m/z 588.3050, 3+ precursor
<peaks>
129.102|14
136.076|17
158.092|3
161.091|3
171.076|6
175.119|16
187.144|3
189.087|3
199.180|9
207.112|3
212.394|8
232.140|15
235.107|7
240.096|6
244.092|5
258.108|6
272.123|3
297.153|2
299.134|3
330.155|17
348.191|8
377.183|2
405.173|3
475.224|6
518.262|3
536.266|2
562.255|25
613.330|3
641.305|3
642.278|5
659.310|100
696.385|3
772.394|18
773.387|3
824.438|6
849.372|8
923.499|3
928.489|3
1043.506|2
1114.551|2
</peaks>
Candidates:
1. STSFLIADGVLPSNEGR - 0.99
Elemental formula: C76H123N21O27; Theoretical neutral mass: 1761.8897 Da; Explained intensity: 76%; Bond coverage: 11 of 16; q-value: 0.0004; Order taken from the database: S1-T2, S3-L5, G9-V10, N14-E15
Ion assignments:
<peaks>
129.102|14 "?"
136.076|17 "?"
158.092|3 "y1-17"
161.091|3 "a2"
171.076|6 "b2-18"
175.119|16 "y1"
187.144|3 "?"
189.087|3 "b2"
199.180|9 "?"
207.112|3 "internal SF-28"
212.394|8 "?"
232.140|15 "y2"
235.107|7 "internal SF"
240.096|6 "?"
244.092|5 "internal NE"
258.108|6 "b3-18"
272.123|3 "internal DGV"
297.153|2 "?"
299.134|3 "internal PSN"
330.155|17 "y6(2+)"
348.191|8 "internal SFL"
377.183|2 "?"
405.173|3 "b4-18"
475.224|6 "y4"
518.262|3 "b5-18"
536.266|2 "b5"
562.255|25 "y5"
613.330|3 "?"
641.305|3 "y6-18"
642.278|5 "y6-17"
659.310|100 "y6"
696.385|3 "?"
772.394|18 "y7"
773.387|3 "?"
824.438|6 "?"
849.372|8 "?"
923.499|3 "?"
928.489|3 "y9"
1043.506|2 "y10"
1114.551|2 "y11"
</peaks>

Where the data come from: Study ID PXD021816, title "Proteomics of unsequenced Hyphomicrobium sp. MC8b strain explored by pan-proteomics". In terms of species, the sample is from Hyphomicrobium sp. MC8b. Recorded for this sample: strain: MC8b; material: cells; medium: mineral minimal medium; time: exponential phase; genome: PRJEB40967. Proteins were proteolysed with trypsin. MS used: Q Exactive HF.